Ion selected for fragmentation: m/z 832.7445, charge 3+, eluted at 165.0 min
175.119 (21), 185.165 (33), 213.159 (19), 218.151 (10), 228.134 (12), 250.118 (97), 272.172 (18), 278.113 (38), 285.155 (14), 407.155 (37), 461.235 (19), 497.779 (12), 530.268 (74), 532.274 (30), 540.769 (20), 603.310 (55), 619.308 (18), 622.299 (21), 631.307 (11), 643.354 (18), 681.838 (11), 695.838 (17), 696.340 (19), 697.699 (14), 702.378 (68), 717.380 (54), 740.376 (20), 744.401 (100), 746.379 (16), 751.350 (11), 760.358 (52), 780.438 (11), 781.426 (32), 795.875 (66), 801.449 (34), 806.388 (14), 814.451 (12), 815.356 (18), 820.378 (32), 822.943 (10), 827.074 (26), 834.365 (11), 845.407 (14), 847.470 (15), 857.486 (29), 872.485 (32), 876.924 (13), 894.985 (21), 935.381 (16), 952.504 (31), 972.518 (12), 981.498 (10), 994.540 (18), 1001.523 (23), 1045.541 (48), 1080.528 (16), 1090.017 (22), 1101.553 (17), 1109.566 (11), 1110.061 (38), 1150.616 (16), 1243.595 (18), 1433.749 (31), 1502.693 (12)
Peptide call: [Carbamidomethyl]-GYEWDNIKPQVDHITLPSGNR [likely]
Neutral mass: 2495.212 Da
Labelled peaks: 175.119 y1; 228.134 int NI; 250.118 a2; 278.113 b2; 407.155 b3; 497.779 y9++; 530.268 y5; 643.354 y6; 717.380 y13++; 740.376 y19+++; 744.401 y7; 781.426 y14++; 820.378 b13++; 827.074 precursor-NH3+++; 857.486 y8; 876.924 b14++; 894.985 y16++; 935.381 b7; 952.504 y17++; 994.540 y9; 1045.541 y18++; 1101.553 y19-NH3++; 1109.566 y10; 1110.061 y19++; 1433.749 y13; 1502.693 b12

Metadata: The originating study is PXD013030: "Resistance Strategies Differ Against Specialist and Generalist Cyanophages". Recorded for this sample: organism: Synechococcus; treatment: uninfected. Proteins were subjected to digestion with trypsin. Instrument = Q Exactive; fragmentation = HCD.